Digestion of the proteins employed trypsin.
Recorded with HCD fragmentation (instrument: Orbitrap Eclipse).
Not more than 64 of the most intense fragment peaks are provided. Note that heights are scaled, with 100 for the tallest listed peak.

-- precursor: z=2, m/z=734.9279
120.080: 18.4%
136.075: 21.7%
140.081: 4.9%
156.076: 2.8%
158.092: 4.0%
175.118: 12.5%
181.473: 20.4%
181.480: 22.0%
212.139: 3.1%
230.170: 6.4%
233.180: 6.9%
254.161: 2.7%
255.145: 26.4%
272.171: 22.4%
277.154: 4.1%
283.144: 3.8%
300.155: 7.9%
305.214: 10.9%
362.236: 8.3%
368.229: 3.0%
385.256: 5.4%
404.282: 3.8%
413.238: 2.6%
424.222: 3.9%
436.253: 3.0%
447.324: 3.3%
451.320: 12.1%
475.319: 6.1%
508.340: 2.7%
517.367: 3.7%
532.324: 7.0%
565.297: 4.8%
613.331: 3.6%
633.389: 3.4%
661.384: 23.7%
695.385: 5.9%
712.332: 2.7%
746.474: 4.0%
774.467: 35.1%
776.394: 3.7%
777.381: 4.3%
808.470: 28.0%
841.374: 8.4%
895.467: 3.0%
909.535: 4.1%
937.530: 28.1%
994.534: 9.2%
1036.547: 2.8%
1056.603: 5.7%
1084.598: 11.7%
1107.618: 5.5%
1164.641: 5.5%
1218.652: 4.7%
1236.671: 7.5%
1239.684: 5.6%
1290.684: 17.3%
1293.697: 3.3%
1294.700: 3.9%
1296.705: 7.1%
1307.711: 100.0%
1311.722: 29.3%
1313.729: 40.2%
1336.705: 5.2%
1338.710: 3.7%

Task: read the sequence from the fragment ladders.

A neutral mass of 1467.841 Da follows from the precursor at m/z 734.9279 with charge 2+.

y-ion series, C-terminus onward, starting at 19.018 (water plus a proton):
y1 175.118: +156.100 = R
y2 272.171: +97.053 = P
y3 385.256: +113.085 = L/I
y4 532.324: +147.068 = F
y5 695.385: +163.061 = Y
y6 808.470: +113.085 = L/I
y ion 994.534: +186.064 = a gap that may be W, or A + D, or E + G (this step gives no order)
y ion 1107.618: +113.084 = L/I
Remaining mass between the last y ion and MH+: 361.23 = G with the terminal +304.21

The b ions, taken from the N-terminus, build up from a proton (1.007):
b1 362.236: +361.229 = G with the terminal +304.21
b2 475.319: +113.083 = L/I
b ion 661.384: +186.065 = a gap that may be W, or A + D, or E + G (this step gives no order)
b ion 774.467: +113.083 = L/I
b ion 937.530: +163.063 = Y
b ion 1084.598: +147.068 = F
MH+ less water exceeds the last b ion by 366.24, corresponding to a gap of unknown composition

These singly charged ions give only part of the sequence: (+304.21)-GL[186.065]LYFLPR. L = Leu or Ile.

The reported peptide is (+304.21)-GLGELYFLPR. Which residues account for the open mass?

The gap of 186.065 is GE, calculated 186.064.
The peptide's calculated mass is 1467.841 Da.

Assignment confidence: almost certain
Peaks accounted for: 120.080 is F immonium; 136.075 is Y immonium; 158.092 is y1-NH3; 175.118 is y1; 254.161 is y2-H2O; 255.145 is y2-NH3; 272.171 is y2; 277.154 is LY internal; 300.155 is LGE internal; 305.214 is tag ion; 362.236 is b1; 368.229 is y3-NH3; 385.256 is y3; 413.238 is LGEL internal; 424.222 is LYF internal; 447.324 is a2; 475.319 is b2; 532.324 is y4; 633.389 is a4; 661.384 is b4; 695.385 is y5; 746.474 is a5; 774.467 is b5; 808.470 is y6; 909.535 is a6; 937.530 is b6; 994.534 is y8; 1056.603 is a7; 1084.598 is b7; 1107.618 is y9